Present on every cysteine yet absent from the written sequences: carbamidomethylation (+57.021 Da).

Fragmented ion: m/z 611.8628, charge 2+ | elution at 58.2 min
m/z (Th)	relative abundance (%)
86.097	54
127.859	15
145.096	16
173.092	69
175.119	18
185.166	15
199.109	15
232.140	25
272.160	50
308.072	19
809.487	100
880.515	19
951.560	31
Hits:
* TAVAAPPVVIER: probable, 90%
Modifications: none
Calculated monoisotopic mass: 1221.7081 Da
Mass error: +2.4 ppm
Measured neutral mass: 1221.711 Da
Assignments: y7 = 809.487; b2 = 173.092; immonium L/I = 86.097; b3 = 272.160; y9 = 951.560; y1 = 175.119; a2 = 145.096

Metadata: In terms of species, the sample is from Microbacterium sp. Protease for the digest: trypsin. The instrument in this experiment was Q Exactive HF.